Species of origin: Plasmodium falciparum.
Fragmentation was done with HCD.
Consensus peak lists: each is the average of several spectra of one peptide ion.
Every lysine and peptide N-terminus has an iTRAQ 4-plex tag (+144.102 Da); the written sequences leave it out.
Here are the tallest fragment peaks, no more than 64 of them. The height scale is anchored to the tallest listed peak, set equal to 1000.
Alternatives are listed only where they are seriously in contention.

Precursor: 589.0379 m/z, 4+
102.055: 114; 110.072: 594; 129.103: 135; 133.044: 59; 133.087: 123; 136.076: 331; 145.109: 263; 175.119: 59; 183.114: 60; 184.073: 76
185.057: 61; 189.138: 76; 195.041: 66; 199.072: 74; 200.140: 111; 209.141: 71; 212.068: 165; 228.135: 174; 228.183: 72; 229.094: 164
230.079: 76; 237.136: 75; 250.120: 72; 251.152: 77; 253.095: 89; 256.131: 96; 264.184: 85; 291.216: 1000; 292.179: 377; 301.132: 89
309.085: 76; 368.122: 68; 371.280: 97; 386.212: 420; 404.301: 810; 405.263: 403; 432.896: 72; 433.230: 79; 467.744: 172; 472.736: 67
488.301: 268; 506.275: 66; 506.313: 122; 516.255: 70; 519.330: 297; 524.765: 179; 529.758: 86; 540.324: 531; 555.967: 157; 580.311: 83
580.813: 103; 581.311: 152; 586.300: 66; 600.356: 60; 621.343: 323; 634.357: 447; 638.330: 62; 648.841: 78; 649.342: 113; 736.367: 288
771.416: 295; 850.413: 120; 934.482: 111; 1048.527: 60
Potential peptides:
1. FITDDNNNNLNYHDDIK | 99%
Modified residues: only the fixed ones | Chemical formula: C96[13C]6H153N27[15N]2O35 | Bonds covered: 15 of 16
Labelled peaks:
- 291.216: y1+ +K
- 404.301: y2+ +I
- 519.330: y3+ +D
- 634.357: y4+ +D
- 771.416: y5+ +H
- 386.212: y5++
- 934.482: y6+ +Y
- 467.744: y6++
- 1048.527: y7+ +N
- 524.765: y7++
- 581.311: y8++ +L
- 638.330: y9++ +N
- 292.179: b1+ +F
- 405.263: b2+ +I
- 506.313: b3+ +T
- 621.343: b4+ +D
- 736.367: b5+ +D
- 850.413: b6+ +N
- 516.255: y7-NH3++
- 488.301: b3-H2O+
- 264.184: a1+
- 200.140: int. NL-CO
- 228.135: int. NL
- 229.094: int. NN
- 230.079: int. DN
- 253.095: int. HD
- 301.132: int. YH
- 368.122: int. HDD
- 110.072: immonium H
- 136.076: immonium Y
- 145.109: cleaved tag